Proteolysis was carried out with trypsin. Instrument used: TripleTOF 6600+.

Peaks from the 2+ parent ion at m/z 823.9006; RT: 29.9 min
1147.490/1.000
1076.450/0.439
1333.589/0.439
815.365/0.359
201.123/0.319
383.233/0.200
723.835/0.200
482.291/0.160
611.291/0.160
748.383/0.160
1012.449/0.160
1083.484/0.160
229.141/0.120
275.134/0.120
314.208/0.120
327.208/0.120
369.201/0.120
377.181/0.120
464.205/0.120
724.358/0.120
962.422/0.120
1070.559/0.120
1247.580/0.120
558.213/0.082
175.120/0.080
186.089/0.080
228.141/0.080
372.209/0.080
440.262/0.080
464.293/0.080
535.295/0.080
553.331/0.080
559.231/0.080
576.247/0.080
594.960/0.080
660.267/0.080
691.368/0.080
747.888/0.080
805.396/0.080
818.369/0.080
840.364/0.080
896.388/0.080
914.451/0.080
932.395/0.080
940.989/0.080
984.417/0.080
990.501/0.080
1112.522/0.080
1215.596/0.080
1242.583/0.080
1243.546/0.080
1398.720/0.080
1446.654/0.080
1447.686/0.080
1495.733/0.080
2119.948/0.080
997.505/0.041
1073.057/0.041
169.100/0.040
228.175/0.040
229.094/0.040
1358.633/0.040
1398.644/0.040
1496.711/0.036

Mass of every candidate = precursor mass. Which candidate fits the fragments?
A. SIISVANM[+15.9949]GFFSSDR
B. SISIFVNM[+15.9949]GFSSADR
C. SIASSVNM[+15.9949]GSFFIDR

Option A: SIISVANM[+15.9949]GFFSSDR.

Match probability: 90%
Labelled peaks: 175.120 y1, 186.089 int AN, 201.123 b2, 314.208 b3, 377.181 y3, 383.233 b4-H2O, 464.205 y4, 482.291 b5-H2O, 553.331 b6-H2O, 611.291 y5, 723.835 y13++, 815.365 y7, 962.422 y8, 1012.449 y9-CH4SO, 1076.450 y9, 1083.484 y10-CH4SO, 1147.490 y10, 1333.589 y12, 1446.654 y13